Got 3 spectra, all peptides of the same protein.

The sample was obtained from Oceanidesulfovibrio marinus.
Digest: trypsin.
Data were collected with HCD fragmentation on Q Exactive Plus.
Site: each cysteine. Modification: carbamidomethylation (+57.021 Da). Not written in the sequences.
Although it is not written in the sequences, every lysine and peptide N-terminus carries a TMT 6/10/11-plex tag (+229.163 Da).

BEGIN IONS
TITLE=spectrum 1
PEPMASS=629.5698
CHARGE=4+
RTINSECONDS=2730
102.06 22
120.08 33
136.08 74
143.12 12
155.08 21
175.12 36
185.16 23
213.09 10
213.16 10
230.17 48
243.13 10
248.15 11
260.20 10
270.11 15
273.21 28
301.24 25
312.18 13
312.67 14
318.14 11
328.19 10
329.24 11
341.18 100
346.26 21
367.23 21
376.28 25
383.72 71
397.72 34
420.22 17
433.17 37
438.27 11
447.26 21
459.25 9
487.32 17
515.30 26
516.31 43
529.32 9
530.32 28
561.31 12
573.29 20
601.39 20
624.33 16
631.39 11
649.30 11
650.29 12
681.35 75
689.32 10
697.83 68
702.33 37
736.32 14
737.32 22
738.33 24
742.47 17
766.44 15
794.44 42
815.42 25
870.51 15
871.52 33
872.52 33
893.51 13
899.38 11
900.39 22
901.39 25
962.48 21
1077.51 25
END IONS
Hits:
1. HAGEGIVIDPGYDFIENFHR | 99%
Matched peaks:
- 102.06: E immonium
- 120.08: F immonium
- 136.08: Y immonium
- 155.08: PG internal
- 175.12: y1+
- 185.16: IV-CO internal
- 213.09: DP internal
- 213.16: IV internal
- 230.17: tag ion
- 243.13: IE internal
- 248.15: b3++
- 270.11: DPG internal
- 312.18: y2+
- 312.67: b4++
- 318.14: PGY internal
- 328.19: VID internal
- 341.18: b5++
- 367.23: b1+
- 397.72: b6++
- 433.17: DPGY internal
- 438.27: b2+
- 447.26: b7++
- 459.25: y3+
- 561.31: b9++
- 573.29: y4+
- 624.33: b4+
- 649.30: y10++
- 681.35: b5+
- 689.32: y11-NH3++
- 697.83: y11++
- 702.33: y5+
- 766.44: a6+
- 794.44: b6+
- 815.42: y6+
- 893.51: b7+
- 962.48: y7+
- 1077.51: y8+
Probably mixed in: VGEIIEIYSNDSGTR (3+, m/z 628.00): y4+ 420.22, b3+ 515.30, y7+ 736.32, b6+ 870.51, y8+ 899.38

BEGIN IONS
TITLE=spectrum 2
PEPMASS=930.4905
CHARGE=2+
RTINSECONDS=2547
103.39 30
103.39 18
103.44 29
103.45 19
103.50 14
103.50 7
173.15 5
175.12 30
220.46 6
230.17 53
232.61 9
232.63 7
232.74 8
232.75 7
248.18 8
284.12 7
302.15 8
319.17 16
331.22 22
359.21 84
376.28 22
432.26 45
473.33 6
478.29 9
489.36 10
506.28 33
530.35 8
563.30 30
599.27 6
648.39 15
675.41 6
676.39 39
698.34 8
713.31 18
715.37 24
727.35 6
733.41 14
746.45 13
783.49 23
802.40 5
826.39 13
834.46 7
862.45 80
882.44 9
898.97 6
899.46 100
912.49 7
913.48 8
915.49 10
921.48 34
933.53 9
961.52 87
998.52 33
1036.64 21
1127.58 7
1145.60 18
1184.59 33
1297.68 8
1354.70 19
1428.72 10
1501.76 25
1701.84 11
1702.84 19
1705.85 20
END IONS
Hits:
1. EFGLGEVPSPGEIGSR | 99%
Matched peaks:
- 175.12: y1+
- 230.17: tag ion
- 284.12: PGE internal
- 302.15: y3-NH3+
- 319.17: y3+
- 331.22: a1+
- 359.21: b1+
- 432.26: y4+
- 478.29: a2+
- 506.28: b2+
- 563.30: b3+
- 648.39: a4+
- 676.39: b4+
- 698.34: y7-NH3+
- 715.37: y7+
- 733.41: b5+
- 802.40: y8+
- 834.46: a6+
- 862.45: b6+
- 882.44: y9-NH3+
- 899.46: y9+
- 921.48: precursor-H2O++
- 933.53: a7+
- 961.52: b7+
- 998.52: y10+
- 1127.58: y11+
- 1145.60: b9+
- 1184.59: y12+
- 1297.68: y13+
- 1354.70: y14+
- 1428.72: b12+
- 1501.76: y15+

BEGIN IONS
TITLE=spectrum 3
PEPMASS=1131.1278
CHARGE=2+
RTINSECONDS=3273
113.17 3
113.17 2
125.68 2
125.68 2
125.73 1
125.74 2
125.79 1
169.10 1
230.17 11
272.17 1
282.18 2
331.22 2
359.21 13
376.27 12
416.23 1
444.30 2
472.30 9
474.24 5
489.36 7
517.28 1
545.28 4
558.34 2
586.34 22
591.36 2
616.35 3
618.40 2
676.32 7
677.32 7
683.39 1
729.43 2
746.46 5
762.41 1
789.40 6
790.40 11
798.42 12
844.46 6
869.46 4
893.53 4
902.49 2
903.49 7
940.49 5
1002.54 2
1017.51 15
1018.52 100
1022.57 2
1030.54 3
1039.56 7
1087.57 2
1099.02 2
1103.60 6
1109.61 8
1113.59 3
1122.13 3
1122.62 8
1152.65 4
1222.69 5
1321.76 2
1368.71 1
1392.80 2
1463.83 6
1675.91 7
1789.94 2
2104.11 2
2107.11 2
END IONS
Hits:
1. ELNPDAAVISEFGAELK | 99%
Matched peaks:
- 230.17: tag ion
- 331.22: a1+
- 359.21: b1+
- 376.27: y1+
- 444.30: a2+
- 472.30: b2+
- 489.36: y2+
- 558.34: a3+
- 586.34: b3+
- 618.40: y3+
- 683.39: b4+
- 729.43: y5-NH3+
- 746.46: y5+
- 798.42: b5+
- 869.46: b6+
- 893.53: y6+
- 940.49: b7+
- 1022.57: y7+
- 1039.56: b8+
- 1109.61: y8+
- 1122.13: precursor-H2O++
- 1122.62: precursor-NH3++
- 1152.65: b9+
- 1222.69: y9+
- 1321.76: y10+
- 1368.71: b11+
- 1392.80: y11+
- 1463.83: y12+
- 1675.91: y14+
- 1789.94: y15+

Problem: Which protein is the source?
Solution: MBL fold metallo-hydrolase (E8L03_03655, A0ABX6NCK7).

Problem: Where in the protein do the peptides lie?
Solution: HAGEGIVIDPGYDFIENFHR (574-593), EFGLGEVPSPGEIGSR (782-797), ELNPDAAVISEFGAELK (814-830).

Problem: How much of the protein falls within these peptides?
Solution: The protein has 972 residues and they cover 53 of them (5%).